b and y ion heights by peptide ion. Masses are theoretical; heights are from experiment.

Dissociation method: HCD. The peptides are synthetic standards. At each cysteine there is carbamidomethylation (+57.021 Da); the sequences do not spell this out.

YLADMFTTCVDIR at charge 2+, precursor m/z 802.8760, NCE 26
175.119 242 y1
277.155 679 b2
288.203 362 y2
348.192 160 b3
403.230 207 y3
463.219 247 b4
502.298 121 y4
571.770 72 y9^2
594.259 121 b5
662.329 232 y5
664.802 62 y11^2
741.328 105 b6
763.377 341 y6
842.375 62 b7
864.424 833 y7
1011.493 902 y8
1142.533 363 y9
1202.522 35 b10
1257.560 498 y10
1317.549 40 b11
1328.597 999 y11

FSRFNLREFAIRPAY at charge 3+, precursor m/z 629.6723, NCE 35
182.081 690 y1
235.108 186 b2
253.118 138 y2
310.182 68 y5^2
326.664 56 b5^2
350.171 679 y3
383.206 26 b6^2
391.209 244 b3
461.256 593 b7^2
506.272 255 y4
525.778 277 b8^2
538.277 52 b4
561.806 169 y9^2
599.312 295 b9^2
618.348 452 y10^2
619.356 480 y5
634.830 999 b10^2
652.320 413 b5
675.370 270 y11^2
690.393 671 y6
691.372 489 b11^2
748.904 907 y12^2
765.404 168 b6
769.423 96 b12^2
837.462 570 y7
853.468 119 b14^2
966.504 449 y8
1381.738 25 b11

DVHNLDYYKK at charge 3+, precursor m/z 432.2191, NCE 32
147.113 492 y1
215.103 89 b2
219.639 74 y3^2
233.606 33 b4^2
275.208 757 y2
290.148 55 b5^2
301.171 495 y4^2
347.661 45 b6^2
352.162 800 b3
358.684 42 y5^2
415.226 39 y6^2
438.271 787 y3
466.204 999 b4
472.248 59 y7^2
540.777 528 y8^2
579.289 420 b5
601.334 598 y4
694.315 548 b6
716.361 352 y5
829.445 92 y6
857.379 49 b7
943.488 177 y7

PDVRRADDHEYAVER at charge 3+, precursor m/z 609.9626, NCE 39
175.119 999 y1
213.087 125 b2
304.162 62 y2
405.714 300 b7^2
452.220 89 y7^2
463.228 305 b8^2
468.257 104 b4
474.267 188 y4
596.279 94 b10^2
637.330 523 y5
677.810 74 b11^2
766.373 226 y6
903.432 378 y7
1018.459 55 y8

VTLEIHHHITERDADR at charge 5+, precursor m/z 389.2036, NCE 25
175.119 220 y1
201.123 130 b2
323.175 76 b8^3
371.520 76 y9^3
417.206 267 y10^3
431.704 155 y7^2
462.892 534 y11^3
488.246 114 y8^2
500.587 290 y12^3
543.601 999 y13^3
556.776 320 y9^2
581.296 354 y14^3
625.305 419 y10^2
693.835 87 y11^2

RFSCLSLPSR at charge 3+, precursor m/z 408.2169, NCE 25
175.119 88 y1
180.106 147 y3^2
196.108 2 b3^2
236.648 19 y4^2
262.151 42 y2
276.123 28 b4^2
304.177 17 b2
332.665 13 b5^2
336.706 2 y6^2
359.204 999 y3
376.181 123 b6^2
391.209 43 b3
432.723 6 b7^2
460.237 103 y8^2
472.288 210 y4
551.240 463 b4
559.320 462 y5
664.324 124 b5
672.404 30 y6
751.356 204 b6
864.440 37 b7

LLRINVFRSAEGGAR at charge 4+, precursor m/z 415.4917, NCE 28
123.582 1 y2^2
152.092 11 y3^2
175.119 23 y1
180.603 14 y4^2
192.142 8 b3^2
227.175 10 b2
245.124 1 y5^2
246.156 15 y2
248.684 2 b4^2
303.178 26 y3
305.705 18 b5^2
317.498 1 y9^3
324.159 1 y7^2
338.219 1 b8^3
350.521 3 y10^3
355.240 2 b6^2
360.199 88 y4
367.229 1 b9^3
383.277 21 b3
388.535 1 y11^3
390.908 3 b10^3
402.210 33 y8^2
433.923 4 b11^3
452.930 1 b12^3
475.744 222 y9^2
478.264 373 y13^3
489.242 11 y5
495.616 1 b14^3
496.361 13 b4
506.824 3 b8^2
515.958 999 y14^3
525.278 73 y10^2
550.340 6 b9^2
560.279 3 y6
582.299 25 y11^2
585.859 22 b10^2
610.404 41 b5
638.841 13 y12^2
647.311 7 y7
650.380 13 b11^2
678.891 3 b12^2
707.402 1 b13^2
709.472 4 b6

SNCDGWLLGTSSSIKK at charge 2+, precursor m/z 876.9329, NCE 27
147.113 86 y1
202.082 74 b2
275.208 68 y2
362.113 80 b3
477.140 155 b4
534.161 43 b5
638.867 161 y12^2
649.388 71 y6
720.241 134 b6
750.436 76 y7
776.395 299 y14^2
803.880 48 b15^2
807.457 999 y8
833.325 184 b7
920.541 798 y9
946.409 117 b8
1033.625 660 y10
1219.704 148 y11
1276.726 314 y12
1391.753 218 y13